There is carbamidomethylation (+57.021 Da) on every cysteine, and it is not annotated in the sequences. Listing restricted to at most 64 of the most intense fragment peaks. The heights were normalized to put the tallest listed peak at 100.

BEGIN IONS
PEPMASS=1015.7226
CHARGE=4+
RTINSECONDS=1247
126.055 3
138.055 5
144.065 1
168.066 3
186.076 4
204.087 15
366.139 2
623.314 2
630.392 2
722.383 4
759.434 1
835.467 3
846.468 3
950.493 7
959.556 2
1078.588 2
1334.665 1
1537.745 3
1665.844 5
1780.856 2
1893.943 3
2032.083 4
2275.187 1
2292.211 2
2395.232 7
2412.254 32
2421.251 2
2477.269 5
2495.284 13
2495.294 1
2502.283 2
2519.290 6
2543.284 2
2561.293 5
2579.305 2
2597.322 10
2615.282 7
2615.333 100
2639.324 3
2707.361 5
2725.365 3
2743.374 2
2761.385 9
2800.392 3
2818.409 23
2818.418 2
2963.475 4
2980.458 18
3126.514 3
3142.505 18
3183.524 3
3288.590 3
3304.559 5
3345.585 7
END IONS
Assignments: 630.392 [y6+], 759.434 [y7+ +E], 846.468 [y8+ +S], 959.556 [y9+ +L], 1334.665 [y12+ +CTN], 2275.187 [y21+], 623.314 [b6+], 722.383 [b7+ +V], 835.467 [b8+ +L], 950.493 [b9+ +D], 1078.588 [b10+ +K], 138.055 [HexNAc fragment oxonium], 144.065 [HexNAc fragment oxonium], 168.066 [HexNAc-2H2O oxonium], 186.076 [HexNAc-H2O oxonium], 204.087 [HexNAc oxonium], 366.139 [HexHexNAc oxonium], 2412.254 [Y0+], 2615.333 [Y1+], 2761.385 [Y1+Fuc+], 2818.418 [Y2+], 2980.458 [Y3+], 3142.505 [Y4+], 3304.559 [Y5+]
Possible identities:
#1 HGESVLVLDKCTN(HexNAc5Hex3Fuc1)LSEGVLSVR (confidence 90%)
Modifications: an N-glycan of composition HexNAc5Hex3Fuc1 on N13 | Calculated monoisotopic mass: 4058.8611 Da | Matched intensity: 62% | Source protein: Exostosin-2 (EXT2, Q93063) | Protein's organism: Homo sapiens | Observed mass: 4058.861 Da

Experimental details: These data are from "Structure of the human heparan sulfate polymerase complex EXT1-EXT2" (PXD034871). Material from Homo sapiens was analysed. Purified EXT1-EXT2 complex separated by SDS-PAGE, in-gel trypsin digestion; nanoLC (Reprosil C18, 50 min gradient) coupled to Q Exactive Plus, data-dependent top-10 HCD, positive mode. Recorded for this sample: strain: FreeStyle 293-F; material: purified recombinant protein complex (EXT1-EXT2); genotype: co-expression of N-terminally truncated EXT1 and EXT2 (His-tagged, secreted); extract: in-gel trypsin digest. Proteins were proteolysed with trypsin.